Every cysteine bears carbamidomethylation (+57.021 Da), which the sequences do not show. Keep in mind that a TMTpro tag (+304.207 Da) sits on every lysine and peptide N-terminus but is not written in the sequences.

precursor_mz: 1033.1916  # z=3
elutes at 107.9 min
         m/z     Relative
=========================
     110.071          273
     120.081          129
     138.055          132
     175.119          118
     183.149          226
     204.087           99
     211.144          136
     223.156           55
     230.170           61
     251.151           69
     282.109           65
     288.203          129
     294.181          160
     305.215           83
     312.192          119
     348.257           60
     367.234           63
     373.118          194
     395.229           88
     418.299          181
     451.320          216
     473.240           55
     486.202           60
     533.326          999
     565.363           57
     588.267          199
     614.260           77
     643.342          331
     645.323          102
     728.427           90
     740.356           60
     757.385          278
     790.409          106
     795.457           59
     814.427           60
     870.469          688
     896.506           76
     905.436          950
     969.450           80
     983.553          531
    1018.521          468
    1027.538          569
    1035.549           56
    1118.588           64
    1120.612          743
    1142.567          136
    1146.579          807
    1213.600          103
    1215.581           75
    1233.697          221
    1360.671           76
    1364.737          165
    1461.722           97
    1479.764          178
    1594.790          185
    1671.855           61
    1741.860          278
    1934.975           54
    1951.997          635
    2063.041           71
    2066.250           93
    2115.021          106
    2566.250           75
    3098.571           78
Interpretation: LDPCDLQPIFDDMLHILNPEELR - 99%
Mods: only the fixed ones
Chemical formula: C131[13C]7H218N32[15N]2O42S2
Error: -1.8 ppm
Intensity explained: 77%
Bond coverage: 18 of 22
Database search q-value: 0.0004
Protein: Tumor necrosis factor receptor superfamily member 21 (Tnfrsf21, D3ZF92)
Location: 591-613
Taxon: Rattus norvegicus
Order not shown by the fragments: P3-C4, P8-I9, P19-E21
Marked peaks: y1 = 175.119 | y2 = 288.203 | y5 = 643.342 | y6 = 757.385 | y7 = 870.469 | y8 = 983.553 | y9 = 1120.612 | y10 = 1233.697 | y11 = 1364.737 | y12 = 1479.764 | y13 = 1594.790 | y14 = 1741.860 | y16 = 1951.997 | b1 = 418.299 | b2 = 533.326 | b4 = 790.409 | b5 = 905.436 | b6 = 1018.521 | b7 = 1146.579 | b15 = 2115.021 | y6-NH3 = 740.356 | y16-NH3 = 1934.975 | y17-NH3 = 2063.041 | a7 = 1118.588 | int(PI-CO) = 183.149 | int(PI) = 211.144 | int(LH-CO) = 223.156 | int(LH) = 251.151 | int(DPC) = 373.118 | int(PIFD) = 473.240 | int(PCDL) = 486.202 | int(PIFDD) = 588.267 | int(PCDLQ) = 614.260 | H immonium = 110.071 | F immonium = 120.081 | cleaved tag = 305.215

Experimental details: Taxonomy: Rattus norvegicus. The digesting enzyme was trypsin. Recorded on Q Exactive HF.